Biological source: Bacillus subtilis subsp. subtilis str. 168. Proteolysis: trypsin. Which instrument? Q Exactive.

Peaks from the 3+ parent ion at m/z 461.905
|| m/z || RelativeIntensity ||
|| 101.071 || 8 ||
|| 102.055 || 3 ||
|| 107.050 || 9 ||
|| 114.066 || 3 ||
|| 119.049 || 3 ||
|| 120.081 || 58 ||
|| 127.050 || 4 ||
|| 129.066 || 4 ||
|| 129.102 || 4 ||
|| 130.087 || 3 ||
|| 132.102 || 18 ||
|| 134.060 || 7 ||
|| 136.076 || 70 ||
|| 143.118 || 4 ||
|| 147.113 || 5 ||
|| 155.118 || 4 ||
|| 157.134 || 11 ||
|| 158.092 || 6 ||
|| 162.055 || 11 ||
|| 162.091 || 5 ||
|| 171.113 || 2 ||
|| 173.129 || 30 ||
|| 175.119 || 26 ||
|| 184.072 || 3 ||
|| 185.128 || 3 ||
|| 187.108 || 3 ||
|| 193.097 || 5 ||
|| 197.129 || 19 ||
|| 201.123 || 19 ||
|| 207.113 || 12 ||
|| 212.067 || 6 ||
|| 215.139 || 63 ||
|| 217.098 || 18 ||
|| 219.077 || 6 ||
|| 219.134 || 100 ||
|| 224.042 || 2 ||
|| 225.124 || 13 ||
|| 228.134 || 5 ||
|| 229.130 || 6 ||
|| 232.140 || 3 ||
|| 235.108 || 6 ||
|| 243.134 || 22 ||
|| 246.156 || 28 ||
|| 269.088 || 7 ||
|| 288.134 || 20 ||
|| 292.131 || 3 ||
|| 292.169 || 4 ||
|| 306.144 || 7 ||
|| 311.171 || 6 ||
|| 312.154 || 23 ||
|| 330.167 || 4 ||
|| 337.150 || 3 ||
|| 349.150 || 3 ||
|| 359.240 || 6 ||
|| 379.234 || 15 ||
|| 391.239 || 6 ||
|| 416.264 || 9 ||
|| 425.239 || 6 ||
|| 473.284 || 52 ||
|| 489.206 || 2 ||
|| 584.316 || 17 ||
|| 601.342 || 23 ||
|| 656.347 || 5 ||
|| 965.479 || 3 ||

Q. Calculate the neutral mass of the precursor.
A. 1382.693 Da, obtained as 3 × (m/z − 1.00728).

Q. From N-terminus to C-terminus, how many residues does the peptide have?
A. Its length is 14 residues.

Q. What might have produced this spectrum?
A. FSAIGSGYQGGLAR - 99%

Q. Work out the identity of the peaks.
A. {"101.07": "immonium Q", "120.08": "immonium F", "136.08": "immonium Y", "143.12": "int(IG-CO)", "157.13": "int(AI-CO)", "158.09": "y1-NH3", "171.11": "int(IG)", "175.12": "y1", "185.13": "int(AI)", "207.11": "a2", "217.10": "b2-H2O", "228.13": "int(GGL)", "229.13": "y2-NH3", "235.11": "b2", "246.16": "y2", "288.13": "b3-H2O", "292.13": "int(YQ)", "306.14": "b3", "349.15": "int(GYQ)", "359.24": "y3", "416.26": "y4", "473.28": "y5", "584.32": "y6-NH3", "601.34": "y6", "965.48": "y10"}

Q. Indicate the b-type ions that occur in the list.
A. b2 and b3.